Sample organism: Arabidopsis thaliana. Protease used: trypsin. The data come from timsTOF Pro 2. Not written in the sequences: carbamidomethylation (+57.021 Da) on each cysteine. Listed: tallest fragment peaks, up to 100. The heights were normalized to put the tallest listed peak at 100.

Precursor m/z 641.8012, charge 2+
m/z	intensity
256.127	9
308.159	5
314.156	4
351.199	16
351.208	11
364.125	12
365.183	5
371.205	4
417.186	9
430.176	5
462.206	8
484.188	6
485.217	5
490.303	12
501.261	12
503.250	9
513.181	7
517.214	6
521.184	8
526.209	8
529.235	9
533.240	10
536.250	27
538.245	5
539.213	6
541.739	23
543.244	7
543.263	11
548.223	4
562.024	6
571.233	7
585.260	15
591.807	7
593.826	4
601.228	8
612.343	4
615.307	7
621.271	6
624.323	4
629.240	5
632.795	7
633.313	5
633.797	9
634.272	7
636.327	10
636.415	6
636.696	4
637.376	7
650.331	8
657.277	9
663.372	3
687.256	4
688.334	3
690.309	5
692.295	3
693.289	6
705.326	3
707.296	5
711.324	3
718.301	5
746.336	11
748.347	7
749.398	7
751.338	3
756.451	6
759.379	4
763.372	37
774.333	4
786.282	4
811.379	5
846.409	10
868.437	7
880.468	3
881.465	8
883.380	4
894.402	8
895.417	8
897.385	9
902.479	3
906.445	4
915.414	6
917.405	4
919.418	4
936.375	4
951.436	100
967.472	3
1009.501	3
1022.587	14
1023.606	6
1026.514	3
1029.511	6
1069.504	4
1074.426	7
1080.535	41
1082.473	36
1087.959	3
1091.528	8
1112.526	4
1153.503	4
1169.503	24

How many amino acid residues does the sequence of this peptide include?
Length: 12 residues.

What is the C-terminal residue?
K = lysine.

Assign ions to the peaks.
365.18,y3+ +MSK
536.25,y5+ +GN
763.37,y7+ +NL
894.40,y8+ +M
951.44,y9+ +G
1082.47,y10+ +M
541.74,y10++
1169.50,y11+ +S
585.26,y11++
634.27,b6+
462.21,y4-NH3+
746.34,y7-NH3+
314.16,b3-H2O+
632.80,prec-H2O++

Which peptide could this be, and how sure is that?
LSMGMNLGNMSK, very strong